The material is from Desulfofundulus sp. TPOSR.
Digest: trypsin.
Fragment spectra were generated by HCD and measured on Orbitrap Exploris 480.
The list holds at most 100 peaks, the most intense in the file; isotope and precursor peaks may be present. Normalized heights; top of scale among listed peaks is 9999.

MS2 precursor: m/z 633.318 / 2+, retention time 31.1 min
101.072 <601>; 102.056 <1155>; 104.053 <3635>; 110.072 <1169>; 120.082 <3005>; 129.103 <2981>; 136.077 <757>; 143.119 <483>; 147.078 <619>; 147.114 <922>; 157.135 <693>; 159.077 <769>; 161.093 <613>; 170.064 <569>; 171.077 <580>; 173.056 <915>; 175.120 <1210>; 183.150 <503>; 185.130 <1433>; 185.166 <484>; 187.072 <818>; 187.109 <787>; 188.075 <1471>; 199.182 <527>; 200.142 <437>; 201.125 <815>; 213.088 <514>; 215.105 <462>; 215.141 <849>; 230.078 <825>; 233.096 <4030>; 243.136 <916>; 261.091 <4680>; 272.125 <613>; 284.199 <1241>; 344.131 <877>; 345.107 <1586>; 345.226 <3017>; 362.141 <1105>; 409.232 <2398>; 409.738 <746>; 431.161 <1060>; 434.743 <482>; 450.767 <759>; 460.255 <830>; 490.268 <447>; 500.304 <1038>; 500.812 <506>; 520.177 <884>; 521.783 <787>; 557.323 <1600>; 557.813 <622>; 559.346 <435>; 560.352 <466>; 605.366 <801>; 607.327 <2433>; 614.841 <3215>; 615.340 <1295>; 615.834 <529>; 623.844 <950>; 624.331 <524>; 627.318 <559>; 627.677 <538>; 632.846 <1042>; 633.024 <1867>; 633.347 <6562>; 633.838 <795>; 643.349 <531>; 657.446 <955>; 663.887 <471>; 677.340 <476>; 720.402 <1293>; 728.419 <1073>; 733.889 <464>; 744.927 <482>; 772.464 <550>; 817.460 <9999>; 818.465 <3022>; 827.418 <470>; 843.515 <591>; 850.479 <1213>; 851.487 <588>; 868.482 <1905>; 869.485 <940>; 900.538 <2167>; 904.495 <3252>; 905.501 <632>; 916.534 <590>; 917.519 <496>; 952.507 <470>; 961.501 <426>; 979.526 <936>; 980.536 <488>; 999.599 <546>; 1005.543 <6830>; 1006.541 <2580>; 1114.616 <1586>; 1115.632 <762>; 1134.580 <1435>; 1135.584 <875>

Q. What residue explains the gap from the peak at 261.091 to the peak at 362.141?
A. The observed gap, 101.050, agrees with the residue mass of threonine (T), 101.048.

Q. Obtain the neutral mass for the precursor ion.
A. 1264.621 Da, found by subtracting 1.00728 from the m/z and multiplying the difference by 2.

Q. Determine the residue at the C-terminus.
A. Arginine, written R.

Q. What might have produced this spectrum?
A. METSPLFDGIR, 0.99

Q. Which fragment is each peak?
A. 175.120 y1; 345.226 y3; 460.255 y4; 607.327 y5; 720.402 y6; 817.460 y7; 409.232 y7++; 904.495 y8; 1005.543 y9; 1134.580 y10; 261.091 b2; 362.141 b3; 344.131 b3-H2O; 431.161 b4-H2O; 233.096 a2; 643.349 internal PLFDGI; 102.056 immonium E; 104.053 immonium M; 120.082 immonium F; 818.465 y7 isotope; 905.501 y8 isotope; 1006.541 y9 isotope; 1135.584 y10 isotope
Likely co-fragmented peptide: DGGDVELVDVGADGVVKVR (3+), giving 173.056 b2; 230.078 b3; 345.107 b4; 657.446 y6; 843.515 y8; 999.599 y10